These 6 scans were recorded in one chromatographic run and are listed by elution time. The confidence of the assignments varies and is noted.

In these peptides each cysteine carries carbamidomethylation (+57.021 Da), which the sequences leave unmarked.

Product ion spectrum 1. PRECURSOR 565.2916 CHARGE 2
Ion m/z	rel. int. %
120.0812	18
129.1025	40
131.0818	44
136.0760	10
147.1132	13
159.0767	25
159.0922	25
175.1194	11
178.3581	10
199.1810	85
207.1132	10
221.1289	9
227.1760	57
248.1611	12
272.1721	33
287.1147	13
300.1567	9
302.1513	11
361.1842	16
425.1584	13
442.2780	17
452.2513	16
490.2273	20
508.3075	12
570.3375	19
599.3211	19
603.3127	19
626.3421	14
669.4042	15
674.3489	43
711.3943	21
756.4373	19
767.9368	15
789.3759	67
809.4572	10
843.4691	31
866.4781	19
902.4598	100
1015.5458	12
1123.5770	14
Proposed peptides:
1) (+43.01)-GWSSVQGIPR | moderate, 80%
Interpreted peaks: 159.09 [imm W], 175.12 [y1], 272.17 [y2], 287.11 [b2], 442.28 [y4], 570.34 [y5], 669.40 [y6], 756.44 [y7], 843.47 [y8]

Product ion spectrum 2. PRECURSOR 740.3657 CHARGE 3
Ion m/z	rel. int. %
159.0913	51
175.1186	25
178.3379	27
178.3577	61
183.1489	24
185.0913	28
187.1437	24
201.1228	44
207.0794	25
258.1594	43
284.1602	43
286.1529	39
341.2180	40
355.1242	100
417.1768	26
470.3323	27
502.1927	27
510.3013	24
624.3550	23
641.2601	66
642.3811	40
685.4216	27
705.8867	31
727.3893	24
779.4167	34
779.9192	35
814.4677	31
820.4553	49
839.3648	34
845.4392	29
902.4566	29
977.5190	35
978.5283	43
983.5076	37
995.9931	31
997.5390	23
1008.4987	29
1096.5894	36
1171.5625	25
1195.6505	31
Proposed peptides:
1) EVWDMFGVSFINHPDLRR isolated at M+1 | low, 60%
Interpreted peaks: 159.09 [imm W], 175.12 [y1], 201.12 [a2], 705.89 [y12 2+], 779.42 [y13 2+], 779.92 [y13 2+ M+1], 902.46 [y15 2+]

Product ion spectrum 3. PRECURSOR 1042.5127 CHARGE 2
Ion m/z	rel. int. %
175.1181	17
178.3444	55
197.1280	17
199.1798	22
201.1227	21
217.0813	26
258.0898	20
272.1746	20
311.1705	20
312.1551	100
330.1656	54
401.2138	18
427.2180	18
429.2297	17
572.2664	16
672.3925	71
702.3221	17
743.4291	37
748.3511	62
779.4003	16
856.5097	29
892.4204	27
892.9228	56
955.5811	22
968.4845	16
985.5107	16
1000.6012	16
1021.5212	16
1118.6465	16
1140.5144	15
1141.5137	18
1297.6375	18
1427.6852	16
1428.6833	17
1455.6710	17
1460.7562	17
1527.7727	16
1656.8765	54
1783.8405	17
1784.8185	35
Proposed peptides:
1) SLLDTVNSIHEEMYYLR isolated at M+1 | low, 40%
2) SLLDTVN(+0.98)SIHEEMYYLR | very low, 5%
The 1 Da shift has two readings: isotope or deamidation.
Interpreted peaks under the best match: 175.12 [y1], 201.12 [b2], 429.23 [b4], 1140.51 [y8], 1141.51 [y8 M+1]

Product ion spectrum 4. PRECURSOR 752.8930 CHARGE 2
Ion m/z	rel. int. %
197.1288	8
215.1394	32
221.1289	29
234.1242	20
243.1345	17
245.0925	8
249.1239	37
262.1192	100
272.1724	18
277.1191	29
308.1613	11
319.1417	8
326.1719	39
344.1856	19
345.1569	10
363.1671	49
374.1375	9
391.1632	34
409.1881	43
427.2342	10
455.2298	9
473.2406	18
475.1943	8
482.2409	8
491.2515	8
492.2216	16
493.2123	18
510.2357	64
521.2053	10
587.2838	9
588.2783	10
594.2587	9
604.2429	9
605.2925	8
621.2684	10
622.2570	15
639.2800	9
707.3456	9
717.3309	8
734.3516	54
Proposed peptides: unknown

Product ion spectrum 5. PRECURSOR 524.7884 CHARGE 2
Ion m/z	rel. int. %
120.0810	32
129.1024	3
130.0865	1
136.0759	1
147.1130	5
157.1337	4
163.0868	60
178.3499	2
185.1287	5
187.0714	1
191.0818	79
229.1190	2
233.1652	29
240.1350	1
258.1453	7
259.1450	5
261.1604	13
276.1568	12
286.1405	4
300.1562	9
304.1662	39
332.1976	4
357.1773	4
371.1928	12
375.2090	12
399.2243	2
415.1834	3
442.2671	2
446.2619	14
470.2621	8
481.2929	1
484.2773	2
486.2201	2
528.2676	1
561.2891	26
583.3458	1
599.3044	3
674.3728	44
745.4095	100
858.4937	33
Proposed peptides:
1) (+43.01)-FLAIDAVEK | high, 90%
Theoretical neutral mass: 1047.5601 Da; Mass error: +2.1 ppm; Cleavages seen: 7 of 8; Order not fixed by the main ion series: A6-V7
Interpreted peaks: 120.08 [imm F], 129.10 [y1-H2O], 130.09 [y1-NH3], 147.11 [y1], 157.13 [internal LA-CO], 163.09 [a1], 185.13 [internal LA], 187.07 [internal DA], 191.08 [b1], 229.12 [internal ID], 258.15 [y2-H2O], 276.16 [y2], 286.14 [internal DAV], 300.16 [internal AID], 304.17 [b2], 371.19 [internal AIDA], 399.22 [internal IDAV], 415.18 [internal DAVE], 446.26 [y4], 561.29 [y5], 674.37 [y6], 745.41 [y7], 858.49 [y8]

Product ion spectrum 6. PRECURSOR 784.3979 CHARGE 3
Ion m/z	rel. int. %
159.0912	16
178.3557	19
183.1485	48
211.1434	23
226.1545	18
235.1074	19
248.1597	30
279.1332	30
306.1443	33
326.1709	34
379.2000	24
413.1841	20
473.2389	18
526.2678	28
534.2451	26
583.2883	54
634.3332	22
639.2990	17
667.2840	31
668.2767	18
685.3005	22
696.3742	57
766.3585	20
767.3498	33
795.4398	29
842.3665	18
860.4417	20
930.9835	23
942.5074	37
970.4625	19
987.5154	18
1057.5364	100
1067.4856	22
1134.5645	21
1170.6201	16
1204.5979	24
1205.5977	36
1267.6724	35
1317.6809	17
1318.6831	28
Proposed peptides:
1) GGSGGPKEEK(+43.01)NPIDFVLGFMTK | low, 50%
2) (+43.01)-GGSGGPKEEKNPIDFVLGFMTK | very low, 20%
3) GGSGGPK(+43.01)EEKNPIDFVLGFMTK | very low, 15%
Localization is not certain.
Interpreted peaks under the best match: 183.15 [internal PI-CO], 211.14 [internal PI], 226.15 [internal PK], 248.16 [y2], 326.17 [internal PID], 379.20 [y3], 473.24 [internal PIDF], 526.27 [y4], 534.25 [b11-NH3 2+], 583.29 [y5], 634.33 [y11 2+], 696.37 [y6], 795.44 [y7], 942.51 [y8], 970.46 [b10], 1057.54 [y9], 1170.62 [y10], 1267.67 [y11]

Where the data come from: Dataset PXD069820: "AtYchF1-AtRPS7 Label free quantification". Taxonomy: Arabidopsis thaliana. Total protein from 11-day-old whole seedlings, chloroform-methanol precipitation, urea lysis, DTT/iodoacetamide, overnight tryptic digestion, C18 desalting; label-free LC-MS/MS on an Orbitrap Fusion Lumos. Experimental condition: material: whole seedlings; time: 11 days old. Digestion enzyme: trypsin. The mass spectrometer used was Orbitrap Fusion Lumos, with HCD as the fragmentation method.